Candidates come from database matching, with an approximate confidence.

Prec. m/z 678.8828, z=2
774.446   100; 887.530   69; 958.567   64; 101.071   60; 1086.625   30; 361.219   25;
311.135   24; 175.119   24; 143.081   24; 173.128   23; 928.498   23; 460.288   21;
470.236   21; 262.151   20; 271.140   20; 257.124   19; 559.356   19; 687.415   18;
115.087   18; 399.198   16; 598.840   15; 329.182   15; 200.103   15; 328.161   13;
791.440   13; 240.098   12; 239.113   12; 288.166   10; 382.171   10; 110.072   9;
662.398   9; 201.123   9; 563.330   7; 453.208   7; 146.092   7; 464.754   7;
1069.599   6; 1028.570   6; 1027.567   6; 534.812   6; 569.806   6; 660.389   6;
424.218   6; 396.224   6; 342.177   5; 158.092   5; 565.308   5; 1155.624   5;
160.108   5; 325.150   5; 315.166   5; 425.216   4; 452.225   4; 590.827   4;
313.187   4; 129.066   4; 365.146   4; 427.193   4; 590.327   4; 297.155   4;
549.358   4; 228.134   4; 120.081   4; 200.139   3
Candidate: AAQQAISQVVVSR (99%)
Elemental formula: C57H101N19O19 | Calculated monoisotopic mass: 1355.7521 Da | Mass error: -0.8 ppm | Explained intensity: 77% | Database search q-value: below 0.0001 | Measured neutral mass: 1355.751 Da | Order taken from the database: none
What each peak is:
| m/z | ion |
|---|---|
| 774.45 | y7 |
| 887.53 | y8 |
| 958.57 | y9 |
| 101.07 | immonium Q |
| 1086.63 | y10 |
| 361.22 | y3 |
| 175.12 | y1 |
| 143.08 | b2 |
| 173.13 | internal IS-CO |
| 460.29 | y4 |
| 470.24 | b5 |
| 262.15 | y2 |
| 271.14 | b3 |
| 257.12 | internal QQ |
| 559.36 | y5 |
| 687.42 | y6 |
| 115.09 | a2 |
| 399.20 | b4 |
| 598.84 | y11-H2O++ |
| 329.18 | internal ISQ |
| 200.10 | internal AQ |
| 328.16 | internal AQQ |
| 382.17 | b4-NH3 |
| 201.12 | internal IS |
| 453.21 | b5-NH3 |
| 1069.60 | y10-NH3 |
| 534.81 | y10-H2O++ |
| 158.09 | y1-NH3 |
| 565.31 | b6-H2O |
| 315.17 | internal SQV |
| 452.23 | b5-H2O |
| 313.19 | internal QAI |
| 297.16 | internal SQV-H2O |
| 228.13 | internal QV |
| 200.14 | internal QV-CO |

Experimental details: Sample from Dicentrarchus labrax. Sample conditions: material: liver; time: 85 days of feeding. Digestion of the proteins employed trypsin. The mass spectrometer used for acquisition was Q Exactive.